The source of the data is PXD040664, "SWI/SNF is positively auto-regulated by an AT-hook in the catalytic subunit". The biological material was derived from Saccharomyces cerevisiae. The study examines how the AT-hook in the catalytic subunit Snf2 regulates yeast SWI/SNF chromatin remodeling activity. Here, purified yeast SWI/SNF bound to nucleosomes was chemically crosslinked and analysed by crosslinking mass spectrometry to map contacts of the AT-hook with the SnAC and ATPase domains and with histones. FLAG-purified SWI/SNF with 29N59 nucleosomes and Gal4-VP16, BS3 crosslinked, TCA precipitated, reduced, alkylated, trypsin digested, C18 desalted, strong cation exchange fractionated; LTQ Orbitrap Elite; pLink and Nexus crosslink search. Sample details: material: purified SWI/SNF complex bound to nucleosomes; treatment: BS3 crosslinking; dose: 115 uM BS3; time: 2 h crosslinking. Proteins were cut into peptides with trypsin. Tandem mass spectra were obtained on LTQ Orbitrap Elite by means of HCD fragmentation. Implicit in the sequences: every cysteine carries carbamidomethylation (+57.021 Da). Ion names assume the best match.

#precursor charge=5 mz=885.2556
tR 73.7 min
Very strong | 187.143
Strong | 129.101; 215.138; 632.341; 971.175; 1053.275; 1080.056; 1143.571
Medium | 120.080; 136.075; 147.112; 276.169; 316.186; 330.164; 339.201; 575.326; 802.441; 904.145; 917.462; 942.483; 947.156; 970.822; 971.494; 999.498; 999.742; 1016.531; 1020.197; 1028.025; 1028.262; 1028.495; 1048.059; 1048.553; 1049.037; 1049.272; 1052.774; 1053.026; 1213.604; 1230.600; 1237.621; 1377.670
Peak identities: 187.143 a2+ | 1080.056 y20++ | 215.138 b2+ | 632.341 y6+ | 1143.571 y11+ | 129.101 y1-H2O+ | 120.080 immonium F | 802.441 y8+ | 136.075 immonium Y | 1048.553 y20-CH4SO++ isotope | 276.169 int FK | 970.822 y26+++ | 1230.600 y12+ | 316.186 b3+ | 904.145 y24+++ | 1237.621 b10+ | 330.164 int TLD | 947.156 y25+++ | 575.326 y5+ | 917.462 y9+ | 339.201 int PQL | 1028.495 y10-H2O+ | 1048.059 y20-CH4SO++ | 1377.670 y13+ | 147.112 y1+
Best hit: TLTLDLKECYQFAEYLFKPQLISDKFSPEDGLGPLM(+15.99)AK (confidence 0.90)
Elemental formula: C203H313N45O61S2
Calculated monoisotopic mass: 4421.2215 Da
Mass error: +4.5 ppm
Share of listed intensity explained: 67%
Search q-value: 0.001
Protein match: Actin-related protein 7 (ARP7, Q12406)
Protein positions: 298-335
Measured neutral mass: 4421.242 Da